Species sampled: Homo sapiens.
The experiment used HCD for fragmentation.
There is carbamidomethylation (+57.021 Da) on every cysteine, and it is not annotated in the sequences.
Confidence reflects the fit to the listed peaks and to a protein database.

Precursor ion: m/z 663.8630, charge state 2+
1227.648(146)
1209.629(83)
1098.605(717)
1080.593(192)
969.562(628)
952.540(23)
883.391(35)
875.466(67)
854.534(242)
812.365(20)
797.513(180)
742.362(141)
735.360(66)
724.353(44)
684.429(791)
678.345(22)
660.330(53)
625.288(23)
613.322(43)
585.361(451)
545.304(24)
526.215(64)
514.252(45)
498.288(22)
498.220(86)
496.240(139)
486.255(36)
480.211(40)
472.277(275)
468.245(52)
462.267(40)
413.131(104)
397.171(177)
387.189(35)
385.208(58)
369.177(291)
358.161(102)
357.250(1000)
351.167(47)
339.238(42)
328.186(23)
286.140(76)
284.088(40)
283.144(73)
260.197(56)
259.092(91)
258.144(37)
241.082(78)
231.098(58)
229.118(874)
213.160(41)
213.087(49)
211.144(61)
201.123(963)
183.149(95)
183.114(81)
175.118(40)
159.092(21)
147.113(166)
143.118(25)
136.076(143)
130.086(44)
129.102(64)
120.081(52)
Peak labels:
* 147.113 = y1 +K
* 260.197 = y2 +L
* 357.250 = y3 +P
* 472.277 = y4 +D
* 585.361 = y5 +L
* 684.429 = y6 +V
* 797.513 = y7 +I
* 854.534 = y8 +G
* 969.562 = y9 +N(+0.98)
* 1098.605 = y10 +E
* 1227.648 = y11 +E
* 229.118 = b2 +VE
* 358.161 = b3 +E
* 742.362 = b7
* 129.102 = y1-H2O
* 130.086 = y1-NH3
* 339.238 = y3-H2O
* 952.540 = y9-NH3
* 1080.593 = y10-H2O
* 1209.629 = y11-H2O
* 625.288 = b6-H2O
* 724.353 = b7-H2O
* 201.123 = a2
* 183.149 = internal-PL-CO
* 211.144 = internal-PL
* 213.087 = internal-DP
* 213.160 = internal-IV
* 231.098 = internal-EE-CO
* 241.082 = internal-EE-H2O
* 259.092 = internal-EE
* 286.140 = internal-N(+0.98)GI
* 328.186 = internal-VLD
* 385.208 = internal-N(+0.98)GIV
Candidates, best first:
1. VEEN(+0.98)GIVLDPLK	0.99
Modified residues: deamidation on N4; Chemical formula: C59H99N13O21; Monoisotopic mass: 1325.7078 Da; Precursor error: +2.7 ppm; Intensity explained: 80%; Cleavages seen: 11 of 11; From protein: Ceramide transfer protein (CERT1, Q9Y5P4); Taxon: Homo sapiens; Residues the ladder does not order: none